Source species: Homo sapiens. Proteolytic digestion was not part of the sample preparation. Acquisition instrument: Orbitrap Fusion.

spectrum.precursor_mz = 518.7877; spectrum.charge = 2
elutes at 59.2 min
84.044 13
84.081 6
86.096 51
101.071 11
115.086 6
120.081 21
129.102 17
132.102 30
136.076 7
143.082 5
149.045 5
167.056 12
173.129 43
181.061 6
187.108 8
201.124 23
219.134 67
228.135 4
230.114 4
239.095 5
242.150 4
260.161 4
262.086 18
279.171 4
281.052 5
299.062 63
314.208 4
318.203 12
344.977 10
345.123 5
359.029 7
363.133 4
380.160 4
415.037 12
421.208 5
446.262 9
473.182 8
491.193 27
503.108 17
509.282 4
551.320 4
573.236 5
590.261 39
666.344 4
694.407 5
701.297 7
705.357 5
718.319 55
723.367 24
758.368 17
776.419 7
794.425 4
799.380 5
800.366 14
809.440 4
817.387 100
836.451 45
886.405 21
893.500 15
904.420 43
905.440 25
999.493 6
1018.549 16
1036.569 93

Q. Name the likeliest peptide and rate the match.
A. SIIGDYKQI (99%)

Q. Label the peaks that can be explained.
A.
y1: 132.10
y2: 260.16
y4: 551.32
y5: 666.34
y6: 723.37
y7: 836.45
b2: 201.12
b3: 314.21
y2-H2O: 242.15
y6-H2O: 705.36
a2: 173.13
precursor: 1036.57
Q-NH3 immonium: 84.04
K-NH3 immonium: 84.08
L/I immonium: 86.10
Q immonium: 101.07
Y immonium: 136.08
Probable co-eluting peptide: NM(ox)TQVQVSL (2+, m/z 518.26): y2 219.13, b2 262.09, y3 318.20, b3 363.13, y4 446.26, b4 491.19, b5 590.26, b6 718.32, b7 817.39, b8 904.42